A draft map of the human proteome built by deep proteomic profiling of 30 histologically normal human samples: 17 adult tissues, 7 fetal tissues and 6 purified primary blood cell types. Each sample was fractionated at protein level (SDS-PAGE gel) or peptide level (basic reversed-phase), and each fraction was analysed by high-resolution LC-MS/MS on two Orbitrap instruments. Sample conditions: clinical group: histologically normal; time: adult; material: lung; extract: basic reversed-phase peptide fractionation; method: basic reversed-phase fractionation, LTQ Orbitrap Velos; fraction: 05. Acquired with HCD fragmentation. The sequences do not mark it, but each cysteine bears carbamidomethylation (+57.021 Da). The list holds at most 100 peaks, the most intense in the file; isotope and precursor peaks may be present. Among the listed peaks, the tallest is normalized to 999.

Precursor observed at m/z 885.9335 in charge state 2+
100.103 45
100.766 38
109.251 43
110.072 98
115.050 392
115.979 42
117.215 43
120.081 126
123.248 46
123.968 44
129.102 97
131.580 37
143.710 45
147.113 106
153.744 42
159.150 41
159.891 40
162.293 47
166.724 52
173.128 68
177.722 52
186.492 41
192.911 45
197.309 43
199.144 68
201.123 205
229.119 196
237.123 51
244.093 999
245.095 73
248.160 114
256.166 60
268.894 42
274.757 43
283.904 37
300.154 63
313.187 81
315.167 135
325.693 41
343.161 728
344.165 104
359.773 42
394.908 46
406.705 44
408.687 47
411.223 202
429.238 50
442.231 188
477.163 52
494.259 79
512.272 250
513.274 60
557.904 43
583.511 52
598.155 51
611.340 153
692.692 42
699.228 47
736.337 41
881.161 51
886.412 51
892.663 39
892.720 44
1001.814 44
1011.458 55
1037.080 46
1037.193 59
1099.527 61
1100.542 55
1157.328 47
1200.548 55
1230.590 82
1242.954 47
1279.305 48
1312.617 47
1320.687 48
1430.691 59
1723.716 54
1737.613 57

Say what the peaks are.
* 147.113 = y1
* 248.160 = y2
* 411.223 = y3
* 512.272 = y4
* 611.340 = y5
* 1099.527 = y9
* 115.050 = b1
* 244.093 = b2
* 343.161 = b3
* 442.231 = b4
* 129.102 = y1-H2O
* 494.259 = y4-H2O
* 315.167 = a3
* 173.128 = int VT-CO
* 199.144 = int VV
* 201.123 = int VT
* 229.119 = int EV
* 477.163 = int TMED
* 245.095 = b2 isotope
* 344.165 = b3 isotope
* 513.274 = y4 isotope

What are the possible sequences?
[Carbamyl]-AEVVETMEDLVTYTK
Match probability: 99%

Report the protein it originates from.
Vinculin (VCL, P18206), residues 148 to 162.